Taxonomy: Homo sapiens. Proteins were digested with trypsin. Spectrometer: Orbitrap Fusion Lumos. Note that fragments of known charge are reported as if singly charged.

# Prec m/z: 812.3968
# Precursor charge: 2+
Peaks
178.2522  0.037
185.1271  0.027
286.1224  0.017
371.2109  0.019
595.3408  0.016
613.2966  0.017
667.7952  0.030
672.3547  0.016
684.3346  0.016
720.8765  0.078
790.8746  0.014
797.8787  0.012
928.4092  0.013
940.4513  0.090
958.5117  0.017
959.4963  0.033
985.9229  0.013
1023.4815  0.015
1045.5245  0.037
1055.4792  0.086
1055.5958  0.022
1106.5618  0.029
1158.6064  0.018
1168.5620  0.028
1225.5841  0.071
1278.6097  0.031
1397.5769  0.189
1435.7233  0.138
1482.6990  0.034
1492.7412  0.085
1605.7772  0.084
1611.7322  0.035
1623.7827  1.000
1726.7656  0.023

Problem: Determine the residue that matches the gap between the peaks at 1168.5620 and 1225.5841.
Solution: A gap of 57.0221 fits glycine (G), residue mass 57.0215.

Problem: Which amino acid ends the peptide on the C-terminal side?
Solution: Arginine (R)

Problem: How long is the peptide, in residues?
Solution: A total of 15 residues.

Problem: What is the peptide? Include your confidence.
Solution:
#1 MGPLGLDHMASSIER[+10.0083] (99%)

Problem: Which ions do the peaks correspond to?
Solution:
185.1271 → y1
672.3547 → y6
940.4513 → y8
1055.4792 → y9
1168.5620 → y10
1225.5841 → y11
613.2966 → y11^2
1435.7233 → y13
1492.7412 → y14
286.1224 → b3
684.3346 → b7
1023.4815 → b10
1623.7827 → precursor